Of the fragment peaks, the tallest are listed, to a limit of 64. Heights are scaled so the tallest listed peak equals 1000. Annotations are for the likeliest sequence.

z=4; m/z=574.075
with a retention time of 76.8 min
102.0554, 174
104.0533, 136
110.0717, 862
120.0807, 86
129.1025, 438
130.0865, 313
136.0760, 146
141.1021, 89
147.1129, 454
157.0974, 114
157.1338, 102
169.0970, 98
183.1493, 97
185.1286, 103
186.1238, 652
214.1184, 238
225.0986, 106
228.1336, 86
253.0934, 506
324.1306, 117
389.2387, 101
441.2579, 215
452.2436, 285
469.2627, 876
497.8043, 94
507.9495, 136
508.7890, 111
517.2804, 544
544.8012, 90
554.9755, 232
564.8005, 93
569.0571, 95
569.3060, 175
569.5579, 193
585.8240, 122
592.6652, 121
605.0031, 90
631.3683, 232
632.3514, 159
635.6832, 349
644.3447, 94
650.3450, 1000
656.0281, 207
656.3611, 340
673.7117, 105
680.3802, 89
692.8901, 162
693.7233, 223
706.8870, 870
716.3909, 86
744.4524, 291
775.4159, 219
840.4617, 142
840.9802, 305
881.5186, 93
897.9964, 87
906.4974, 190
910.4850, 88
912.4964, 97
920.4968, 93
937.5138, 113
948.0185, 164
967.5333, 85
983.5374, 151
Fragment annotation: 102.06: Imm-E, 110.07: Imm-H, 129.10: y1-H2O, 130.09: y1-NH3, 136.08: Imm-Y, 147.11: y1, 389.24: y3, 441.26: y7++, 452.24: b7++, 497.80: y8++, 508.79: b8++, 517.28: b13+++, 554.98: b14+++, 585.82: b10++, 592.67: b15+++, 631.37: y5, 635.68: b16+++, 650.35: b11++, 706.89: b12++, 716.39: b18+++, 744.45: y6, 775.42: b13++, 881.52: y7
Best match: IRQRYADLPGELHIIELEK (very strong)
PTMs: none; Chemical formula: C103H169N29O30; Matched intensity: 51%; Backbone bonds with an ion: 10 of 18; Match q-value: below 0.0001; Taxon: Mus musculus

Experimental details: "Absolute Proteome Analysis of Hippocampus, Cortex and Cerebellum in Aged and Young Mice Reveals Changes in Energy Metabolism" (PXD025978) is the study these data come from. Organism(s): Mus musculus. Label-free total protein approach proteomics comparing young (1 month) and aged (22 month) mouse brains. Hippocampus, frontal cortex and cerebellum from five animals per age group were analysed to assess age-related changes in energy metabolism and neurotransmission proteins. Experimental condition: strain: C57BL/10J; extract: SDS lysate, MED FASP LysC and trypsin digest. The digesting enzyme was trypsin. MS/MS on Q Exactive HF, fragmentation by HCD.